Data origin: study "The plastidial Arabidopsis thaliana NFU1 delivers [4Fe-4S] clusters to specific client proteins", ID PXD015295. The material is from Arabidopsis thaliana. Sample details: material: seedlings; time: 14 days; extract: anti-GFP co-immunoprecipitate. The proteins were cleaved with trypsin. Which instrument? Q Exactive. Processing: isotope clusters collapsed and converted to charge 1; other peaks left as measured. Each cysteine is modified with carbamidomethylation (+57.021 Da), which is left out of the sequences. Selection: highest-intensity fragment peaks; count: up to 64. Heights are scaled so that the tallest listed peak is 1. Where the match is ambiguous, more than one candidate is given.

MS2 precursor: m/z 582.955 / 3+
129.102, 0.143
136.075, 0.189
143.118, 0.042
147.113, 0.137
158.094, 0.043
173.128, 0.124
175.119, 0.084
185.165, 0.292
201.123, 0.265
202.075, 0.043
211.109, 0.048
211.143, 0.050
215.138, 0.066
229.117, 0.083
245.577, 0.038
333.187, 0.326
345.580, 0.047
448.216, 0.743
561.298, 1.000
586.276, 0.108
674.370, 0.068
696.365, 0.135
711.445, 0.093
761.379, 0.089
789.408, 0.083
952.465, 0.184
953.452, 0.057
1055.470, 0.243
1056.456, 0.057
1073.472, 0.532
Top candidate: EVDRTLEDDIIDSAR (secure, 99%)
Explained intensity: 67%; Bond coverage: 7 of 14; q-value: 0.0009; Stretches of unproven order: E1-V2, D3-D8, S13-A14
Ion assignments: y1-NH3 = 158.094 | y1 = 175.119 | a2 = 201.123 | b2-H2O = 211.109 | TL internal = 215.138 | b2 = 229.117 | y3 = 333.187 | y4 = 448.216 | y5 = 561.298 | b6-H2O = 696.365 | y7 = 789.408 | b9-H2O = 1055.470 | b9 = 1073.472